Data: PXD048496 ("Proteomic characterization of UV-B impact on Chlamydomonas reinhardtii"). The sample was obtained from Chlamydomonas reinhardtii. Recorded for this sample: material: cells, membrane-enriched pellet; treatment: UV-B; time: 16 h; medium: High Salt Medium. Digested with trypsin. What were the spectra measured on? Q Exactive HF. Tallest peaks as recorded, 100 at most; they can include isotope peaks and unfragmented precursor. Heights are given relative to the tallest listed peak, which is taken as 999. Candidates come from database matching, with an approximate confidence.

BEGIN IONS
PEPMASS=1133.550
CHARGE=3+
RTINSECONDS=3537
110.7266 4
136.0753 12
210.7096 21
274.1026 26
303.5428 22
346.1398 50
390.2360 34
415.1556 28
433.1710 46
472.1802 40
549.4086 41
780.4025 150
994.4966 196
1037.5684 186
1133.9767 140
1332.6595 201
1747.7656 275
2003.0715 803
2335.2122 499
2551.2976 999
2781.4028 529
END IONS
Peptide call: (pyro)-QAYSGETQSEGGFAPNRVSAASLLDVSTTTDKK
Estimated confidence: 90%
Formula: C144H228N40O55; Calculated mass: 3397.6274 Da; Bonds covered: 9 of 32; Species: Chlamydomonas reinhardtii; Stretches of unproven order: Q1-Y3, G5-Q8, S9-E10, G11-F13, P15-L24, D25-V26, S27-T30, D31-K33
Annotation:
Y immonium: 136.0753
internal SGE: 274.1026
b(3): 346.1398
y(3): 390.2360
b(4)-H2O: 415.1556
b(4): 433.1710
b(5)-H2O: 472.1802
y(7): 780.4025
y(9): 994.4966
y(20)^2+: 1037.5684
y(19): 2003.0715
y(23): 2335.2122
y(25): 2551.2976